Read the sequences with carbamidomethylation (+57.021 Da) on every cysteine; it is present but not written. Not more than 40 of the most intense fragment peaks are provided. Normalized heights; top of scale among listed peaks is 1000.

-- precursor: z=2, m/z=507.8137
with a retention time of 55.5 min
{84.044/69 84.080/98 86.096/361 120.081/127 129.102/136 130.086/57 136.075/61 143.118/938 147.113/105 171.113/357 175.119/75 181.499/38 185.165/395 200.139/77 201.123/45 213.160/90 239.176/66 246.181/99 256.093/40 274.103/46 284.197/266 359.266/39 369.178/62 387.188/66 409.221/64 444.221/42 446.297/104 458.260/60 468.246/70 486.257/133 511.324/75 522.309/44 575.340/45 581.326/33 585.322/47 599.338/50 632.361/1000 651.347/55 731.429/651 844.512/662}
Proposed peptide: AVLVGESIVK
Confidence in the match: weak
Other candidates: AVLVGESLVK (weak)
Mass alone cannot separate the I and L versions.
Peak assignments, assuming the first: 632.361 is y6; 143.118 is a2; 844.512 is y8; 731.429 is y7; 185.165 is int(VL-28); 86.096 is imm(L/I); 171.113 is b2; 284.197 is b3; 129.102 is y1-18; 147.113 is y1; 446.297 is y4; 246.181 is y2; 84.080 is imm(K-17); 213.160 is int(VL); 84.044 is imm(E-18); 387.188 is int(GESI); 130.086 is y1-17; 274.103 is int(GES); 575.340 is y5; 201.123 is int(SI); 256.093 is int(GES-18); 359.266 is y3

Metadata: The sample was taken from Lathyrus oleraceus. Sample details: material: chloroplast membrane fraction; extract: sucrose gradient membrane fraction, in-gel tryptic digest. Proteins were proteolysed with trypsin. MS instrument: Orbitrap Eclipse.